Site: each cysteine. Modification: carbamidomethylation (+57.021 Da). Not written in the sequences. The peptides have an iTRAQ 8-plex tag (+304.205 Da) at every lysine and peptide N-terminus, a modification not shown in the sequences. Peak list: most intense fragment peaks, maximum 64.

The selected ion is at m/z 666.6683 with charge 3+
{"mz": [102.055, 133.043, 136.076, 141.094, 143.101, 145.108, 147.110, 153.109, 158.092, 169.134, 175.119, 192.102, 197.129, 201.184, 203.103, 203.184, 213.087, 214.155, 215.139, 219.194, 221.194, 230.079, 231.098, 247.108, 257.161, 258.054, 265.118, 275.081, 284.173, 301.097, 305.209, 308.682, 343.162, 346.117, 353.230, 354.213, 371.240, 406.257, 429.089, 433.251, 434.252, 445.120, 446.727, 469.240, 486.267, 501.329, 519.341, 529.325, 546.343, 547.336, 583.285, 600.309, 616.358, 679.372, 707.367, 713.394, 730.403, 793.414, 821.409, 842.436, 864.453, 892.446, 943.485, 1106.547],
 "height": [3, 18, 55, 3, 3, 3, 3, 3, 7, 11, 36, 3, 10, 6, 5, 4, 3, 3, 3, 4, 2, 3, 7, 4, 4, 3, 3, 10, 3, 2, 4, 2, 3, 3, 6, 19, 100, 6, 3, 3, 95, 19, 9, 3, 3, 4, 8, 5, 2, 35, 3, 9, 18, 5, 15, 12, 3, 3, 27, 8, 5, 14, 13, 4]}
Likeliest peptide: EICNAYTELNDPVR, very strong, 99%
PTMs: only the fixed ones
Molecular formula: C78[13C]7H136N23[15N]O29S
Cleavages seen: 12 of 13
Neutral mass: 1996.983 Da
Order taken from the database: P12-V13
Peaks accounted for:
371.24,y3
434.25,b1
136.08,immonium Y
175.12,y1
547.34,b2
821.41,b4
354.21,y3-NH3
133.04,immonium C(cam)
707.37,b3
892.45,b5
943.49,y8
713.39,y6
169.13,PV-CO internal
197.13,PV internal
275.08,CN internal
600.31,y5
519.34,a2
842.44,y7
231.10,TE internal
158.09,y1-NH3
406.26,a1
353.23,y3-H2O
203.10,TE-CO internal
864.45,a5
679.37,a3
529.33,b2-H2O
1106.55,y9
257.16,y2-NH3
247.11,YT-H2O internal
305.21,intact tag
346.12,CNA internal
793.41,a4
469.24,y4-NH3
486.27,y4
102.06,immonium E
230.08,ND internal
343.16,LND internal
265.12,YT internal
213.09,DP internal
583.29,y5-NH3

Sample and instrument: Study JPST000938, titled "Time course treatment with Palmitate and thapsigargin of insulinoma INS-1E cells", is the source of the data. The sample analysed here came from Rattus rattus. The sample: material: INS-1E insulinoma cells; strain: INS-1E. Peptides were generated by digestion with trypsin. Instrument used: LTQ Orbitrap Velos. Fragmentation used: HCD.